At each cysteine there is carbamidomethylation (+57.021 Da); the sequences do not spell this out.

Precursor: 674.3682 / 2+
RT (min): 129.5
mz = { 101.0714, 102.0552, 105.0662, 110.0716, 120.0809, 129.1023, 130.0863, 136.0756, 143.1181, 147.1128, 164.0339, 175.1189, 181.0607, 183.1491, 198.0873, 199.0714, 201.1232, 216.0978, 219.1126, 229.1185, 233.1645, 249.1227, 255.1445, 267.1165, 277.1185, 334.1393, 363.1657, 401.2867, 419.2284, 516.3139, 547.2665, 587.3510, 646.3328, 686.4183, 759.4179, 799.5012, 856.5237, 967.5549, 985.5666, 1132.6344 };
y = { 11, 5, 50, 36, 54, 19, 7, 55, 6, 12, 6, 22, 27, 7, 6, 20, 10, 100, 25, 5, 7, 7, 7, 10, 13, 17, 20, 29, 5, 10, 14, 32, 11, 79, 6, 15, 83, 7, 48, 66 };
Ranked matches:
* SQFEGIVADLIR (confident, 99%)
PTMs: none
Theoretical neutral mass: 1346.7194 Da
Matched intensity: 68%
Backbone bonds with an ion: 9 of 11
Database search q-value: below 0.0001
Precursor neutral mass: 1346.722 Da
Residues the ladder does not order: S1-Q2
Peak assignments: 175.1189 -> y1+, 401.2867 -> y3+, 516.3139 -> y4+, 587.3510 -> y5+, 686.4183 -> y6+, 799.5012 -> y7+, 856.5237 -> y8+, 985.5666 -> y9+, 1132.6344 -> y10+, 216.0978 -> b2+, 363.1657 -> b3+, 967.5549 -> y9-H2O+, 198.0873 -> b2-H2O+, 199.0714 -> b2-NH3+, 201.1232 -> internal DL-CO, 229.1185 -> internal DL, 249.1227 -> internal FE-CO, 277.1185 -> internal FE, 334.1393 -> internal FEG, 101.0714 -> immonium Q, 102.0552 -> immonium E, 120.0809 -> immonium F

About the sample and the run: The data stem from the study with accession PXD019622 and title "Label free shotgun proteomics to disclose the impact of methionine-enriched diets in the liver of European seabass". Origin (species): Dicentrarchus labrax. Recorded for this sample: material: liver; time: 85 days of feeding. Enzymatic digestion was performed using trypsin. Recorded on Q Exactive.